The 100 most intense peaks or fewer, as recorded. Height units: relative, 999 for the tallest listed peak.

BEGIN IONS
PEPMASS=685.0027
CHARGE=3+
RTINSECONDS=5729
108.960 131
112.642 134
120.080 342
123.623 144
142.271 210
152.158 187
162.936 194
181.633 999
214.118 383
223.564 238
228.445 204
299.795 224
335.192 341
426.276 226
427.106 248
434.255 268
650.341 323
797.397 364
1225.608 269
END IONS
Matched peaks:
y3 +TSK	335.192
y4 +V	434.255
y6 +SE	650.341
y7 +F	797.397
b2 +VN	214.118
b4 +VI	426.276
imm. F	120.080
Candidate sequences:
  VNVIVDASEAEEFSEVTSK (90%)
Mods: none
Theoretical neutral mass: 2051.9899 Da
Error: -1.8 ppm
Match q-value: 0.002
Protein match: Coatomer subunit gamma (At4g34450, Q0WW26)
Protein positions: 685-703
Organism: Arabidopsis thaliana
Residues the ladder does not order: V1-N2, V3-I4, V5-E12, S14-E15, T17-K19

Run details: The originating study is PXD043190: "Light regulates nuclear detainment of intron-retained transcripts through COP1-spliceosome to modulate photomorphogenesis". Sample species: Arabidopsis thaliana. Sample conditions: genotype: DCS1 overexpression (YFP tag); treatment: immunoprecipitation bait DCS1 (YFP tag). Proteins were digested with trypsin. Measured on Orbitrap Fusion (HCD).